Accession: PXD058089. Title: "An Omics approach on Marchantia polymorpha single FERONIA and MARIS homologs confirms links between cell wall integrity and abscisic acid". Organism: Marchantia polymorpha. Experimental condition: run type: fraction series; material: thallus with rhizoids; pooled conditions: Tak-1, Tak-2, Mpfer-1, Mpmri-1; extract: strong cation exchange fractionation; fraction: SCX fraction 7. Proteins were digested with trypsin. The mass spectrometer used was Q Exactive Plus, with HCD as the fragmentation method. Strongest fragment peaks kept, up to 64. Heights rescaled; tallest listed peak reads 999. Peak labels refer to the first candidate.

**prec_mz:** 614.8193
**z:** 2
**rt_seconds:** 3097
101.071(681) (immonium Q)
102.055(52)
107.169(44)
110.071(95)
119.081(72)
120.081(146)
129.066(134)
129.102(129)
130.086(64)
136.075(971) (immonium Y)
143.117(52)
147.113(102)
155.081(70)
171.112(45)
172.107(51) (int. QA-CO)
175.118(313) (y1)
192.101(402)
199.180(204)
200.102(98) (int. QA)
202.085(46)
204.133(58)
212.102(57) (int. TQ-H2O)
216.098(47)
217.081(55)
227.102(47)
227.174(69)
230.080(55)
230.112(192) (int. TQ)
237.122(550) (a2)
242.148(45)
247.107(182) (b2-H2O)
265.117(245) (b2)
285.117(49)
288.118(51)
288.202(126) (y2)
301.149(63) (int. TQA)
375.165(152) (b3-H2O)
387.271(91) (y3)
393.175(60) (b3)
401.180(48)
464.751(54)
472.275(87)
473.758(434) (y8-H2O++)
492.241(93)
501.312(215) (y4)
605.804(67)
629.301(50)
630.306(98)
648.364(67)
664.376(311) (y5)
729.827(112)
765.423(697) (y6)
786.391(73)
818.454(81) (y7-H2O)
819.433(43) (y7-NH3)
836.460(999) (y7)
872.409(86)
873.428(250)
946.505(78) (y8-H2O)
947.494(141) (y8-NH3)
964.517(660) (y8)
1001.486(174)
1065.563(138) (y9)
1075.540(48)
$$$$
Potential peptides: {"YTQATYNVLR": 0.99}
Precursor error: -0.6 ppm; Matched intensity: 69%; Protein: PPPDE domain-containing protein (AXG93_167s1330, A0A176WQP1)